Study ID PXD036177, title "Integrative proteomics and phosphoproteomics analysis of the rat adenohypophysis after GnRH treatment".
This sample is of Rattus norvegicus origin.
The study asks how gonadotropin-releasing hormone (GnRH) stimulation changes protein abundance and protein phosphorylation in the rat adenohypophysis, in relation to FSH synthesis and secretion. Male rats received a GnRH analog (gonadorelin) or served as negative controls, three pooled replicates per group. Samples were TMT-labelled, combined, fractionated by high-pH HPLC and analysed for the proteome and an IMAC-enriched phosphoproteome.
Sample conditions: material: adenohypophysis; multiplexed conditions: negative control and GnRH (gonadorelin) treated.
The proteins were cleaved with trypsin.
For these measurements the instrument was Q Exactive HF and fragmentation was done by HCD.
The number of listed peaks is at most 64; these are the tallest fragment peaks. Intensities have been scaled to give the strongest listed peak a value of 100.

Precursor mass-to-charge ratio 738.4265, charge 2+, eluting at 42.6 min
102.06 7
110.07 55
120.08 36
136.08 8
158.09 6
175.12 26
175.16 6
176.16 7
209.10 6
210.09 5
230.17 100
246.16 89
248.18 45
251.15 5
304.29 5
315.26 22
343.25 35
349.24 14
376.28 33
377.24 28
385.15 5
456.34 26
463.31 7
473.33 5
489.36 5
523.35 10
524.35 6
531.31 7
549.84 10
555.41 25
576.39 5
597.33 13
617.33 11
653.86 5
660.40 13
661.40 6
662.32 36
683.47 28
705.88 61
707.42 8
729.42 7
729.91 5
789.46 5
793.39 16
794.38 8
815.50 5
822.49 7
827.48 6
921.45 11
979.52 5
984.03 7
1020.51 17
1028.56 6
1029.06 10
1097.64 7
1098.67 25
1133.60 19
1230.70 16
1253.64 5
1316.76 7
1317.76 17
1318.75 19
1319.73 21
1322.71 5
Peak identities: intact tag (230.17), y(2) (246.16), immonium F (120.08), b(1) (343.25), b(4) (683.47), y(1) (175.12), b(2) (456.34), b(3) (555.41), a(1) (315.26), y(10) (1133.60), y(9) (1020.51), b(9) (1230.70), y(7) (793.39), y(8) (921.45), precursor-H2O++ (729.42), y(1)-NH3 (158.09), precursor-NH3++ (729.91)
Best hit: [TMT6plex]-ILVQPTFSDAR - firm
Error: +2.6 ppm
Bonds covered: 6 of 10
Protein: Kinesin family member 13B (Kif13b, A0ABK0LK29)
Taxon: Rattus norvegicus
Order not shown by the fragments: P5-D9